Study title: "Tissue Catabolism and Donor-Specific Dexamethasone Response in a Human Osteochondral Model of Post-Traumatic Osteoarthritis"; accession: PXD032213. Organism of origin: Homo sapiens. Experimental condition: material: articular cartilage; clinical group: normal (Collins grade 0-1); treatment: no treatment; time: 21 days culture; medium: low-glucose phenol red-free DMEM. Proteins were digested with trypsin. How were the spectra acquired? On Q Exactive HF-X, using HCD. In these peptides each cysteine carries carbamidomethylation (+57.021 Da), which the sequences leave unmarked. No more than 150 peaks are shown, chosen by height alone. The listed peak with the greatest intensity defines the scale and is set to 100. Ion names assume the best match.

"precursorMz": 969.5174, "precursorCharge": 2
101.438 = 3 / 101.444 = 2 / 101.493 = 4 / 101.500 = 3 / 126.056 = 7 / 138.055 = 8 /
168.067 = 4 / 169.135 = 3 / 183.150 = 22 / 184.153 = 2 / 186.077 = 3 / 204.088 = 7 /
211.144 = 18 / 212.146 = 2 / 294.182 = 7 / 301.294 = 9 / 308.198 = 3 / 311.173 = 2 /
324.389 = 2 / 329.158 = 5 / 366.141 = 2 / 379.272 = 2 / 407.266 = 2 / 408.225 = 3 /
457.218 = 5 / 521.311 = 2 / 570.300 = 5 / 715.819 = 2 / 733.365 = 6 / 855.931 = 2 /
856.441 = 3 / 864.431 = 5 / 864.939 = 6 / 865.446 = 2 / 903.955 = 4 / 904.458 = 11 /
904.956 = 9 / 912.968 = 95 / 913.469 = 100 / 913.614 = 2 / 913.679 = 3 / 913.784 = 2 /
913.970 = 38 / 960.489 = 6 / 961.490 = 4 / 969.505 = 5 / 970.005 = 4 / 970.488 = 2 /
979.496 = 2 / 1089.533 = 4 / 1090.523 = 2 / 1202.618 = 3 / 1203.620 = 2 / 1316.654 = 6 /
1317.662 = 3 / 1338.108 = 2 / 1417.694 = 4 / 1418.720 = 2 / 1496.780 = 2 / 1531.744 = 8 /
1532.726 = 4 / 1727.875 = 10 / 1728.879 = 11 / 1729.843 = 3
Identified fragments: 183.150: a2, 184.153: a2+i, 211.144: b2, 212.146: b2+i, 294.182: internal-PPV, 308.198: b3, 311.173: internal-PVN, 329.158: y3, 379.272: a4, 407.266: b4, 408.225: internal-PPVN, 457.218: y4, 521.311: b5, 570.300: y5, 733.365: y6, 855.931: y15-NH3^2, 864.431: y15^2, 864.939: y15^2+i, 865.446: y15^2+2i, 903.955: y16-H2O^2, 904.458: y16-NH3^2, 904.956: y16-NH3^2+i, 912.968: y16^2, 913.469: y16^2+i, 960.489: y8, 961.490: y8+i, 969.505: precursor^2, 970.005: precursor^2+i, 1089.533: y9, 1202.618: y10, 1203.620: y10+i, 1316.654: y11, 1317.662: y11+i, 1417.694: y12, 1531.744: y13, 1727.875: y15, 1728.879: y15+i
Putative IDs:
1) IPPVNTNLENLYLQGN[-17.0265]R | 70%